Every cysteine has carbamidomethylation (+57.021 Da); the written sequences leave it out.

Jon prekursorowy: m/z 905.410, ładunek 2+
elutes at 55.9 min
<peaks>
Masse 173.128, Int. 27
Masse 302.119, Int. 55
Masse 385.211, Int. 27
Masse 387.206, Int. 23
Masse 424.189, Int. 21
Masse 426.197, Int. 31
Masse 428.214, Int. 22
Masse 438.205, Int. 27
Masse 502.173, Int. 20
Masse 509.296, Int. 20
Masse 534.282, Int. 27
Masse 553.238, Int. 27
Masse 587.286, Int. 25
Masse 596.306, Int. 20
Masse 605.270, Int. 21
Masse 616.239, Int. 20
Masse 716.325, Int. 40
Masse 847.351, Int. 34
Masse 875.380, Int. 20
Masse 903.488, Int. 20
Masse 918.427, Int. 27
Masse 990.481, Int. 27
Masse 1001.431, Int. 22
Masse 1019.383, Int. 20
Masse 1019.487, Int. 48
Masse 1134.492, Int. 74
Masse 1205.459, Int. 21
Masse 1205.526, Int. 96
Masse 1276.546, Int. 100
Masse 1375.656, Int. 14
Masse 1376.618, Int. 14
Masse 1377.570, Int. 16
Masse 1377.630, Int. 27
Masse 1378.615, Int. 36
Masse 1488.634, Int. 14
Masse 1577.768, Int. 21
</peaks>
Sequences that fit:
1. MTSLTAADTATYFCTR (prob. 90%)
Modified residues: only the fixed ones | Elemental formula: C76H120N20O27S2 | Explained intensity: 39% | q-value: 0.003 | Precursor neutral mass: 1808.805 Da | Order not shown by the fragments: M1-L4, D8-T9, A10-R16
Assigned peaks: 302.119 b3-H2O, 587.286 b6-H2O, 918.427 y7, 1001.431 y8-H2O, 1134.492 y9, 1205.526 y10, 1276.546 y11, 1377.630 y12

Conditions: Digestion protease: trypsin.